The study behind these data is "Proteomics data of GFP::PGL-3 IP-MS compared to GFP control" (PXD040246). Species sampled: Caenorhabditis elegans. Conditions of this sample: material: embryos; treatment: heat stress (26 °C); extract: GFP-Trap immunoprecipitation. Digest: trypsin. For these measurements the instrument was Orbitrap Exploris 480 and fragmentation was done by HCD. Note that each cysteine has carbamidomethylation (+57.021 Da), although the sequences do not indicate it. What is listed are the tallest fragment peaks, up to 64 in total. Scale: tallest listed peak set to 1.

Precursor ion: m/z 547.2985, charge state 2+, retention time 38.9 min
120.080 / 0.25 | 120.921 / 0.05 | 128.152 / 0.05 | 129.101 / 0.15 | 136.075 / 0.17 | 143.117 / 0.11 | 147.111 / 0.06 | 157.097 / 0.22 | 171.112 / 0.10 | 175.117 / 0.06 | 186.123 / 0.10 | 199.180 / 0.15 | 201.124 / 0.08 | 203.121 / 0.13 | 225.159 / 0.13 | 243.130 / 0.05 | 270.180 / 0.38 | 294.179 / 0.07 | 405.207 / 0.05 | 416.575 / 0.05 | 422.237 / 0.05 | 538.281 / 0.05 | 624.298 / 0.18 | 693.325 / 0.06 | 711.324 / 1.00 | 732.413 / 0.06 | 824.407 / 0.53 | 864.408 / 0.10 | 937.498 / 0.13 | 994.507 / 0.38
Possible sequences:
#1 VGLLSSDQFK, almost certain
Monoisotopic mass: 1092.5815 Da | Mass error: +0.8 ppm | Bonds covered: 8 of 9 | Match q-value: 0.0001 | From protein: NUP160 middle TPR domain-containing protein (npp-6, Q8T8M4) | Location: 1276-1285 | Taxon: Caenorhabditis elegans | Observed mass: 1092.582 Da
Fragment ions:
120.080 / 0.25 imm F | 120.921 / 0.05 unassigned | 128.152 / 0.05 unassigned | 129.101 / 0.15 a2 | 136.075 / 0.17 unassigned | 143.117 / 0.11 int. GL-CO | 147.111 / 0.06 y1 | 157.097 / 0.22 b2 | 171.112 / 0.10 int. GL | 175.117 / 0.06 unassigned | 186.123 / 0.10 unassigned | 199.180 / 0.15 unassigned | 201.124 / 0.08 int. LS | 203.121 / 0.13 unassigned | 225.159 / 0.13 unassigned | 243.130 / 0.05 unassigned | 270.180 / 0.38 b3 | 294.179 / 0.07 y2 | 405.207 / 0.05 y3-NH3 | 416.575 / 0.05 unassigned | 422.237 / 0.05 y3 | 538.281 / 0.05 prec-H2O^2+ | 624.298 / 0.18 y5 | 693.325 / 0.06 y6-H2O | 711.324 / 1.00 y6 | 732.413 / 0.06 unassigned | 824.407 / 0.53 y7 | 864.408 / 0.10 unassigned | 937.498 / 0.13 y8 | 994.507 / 0.38 y9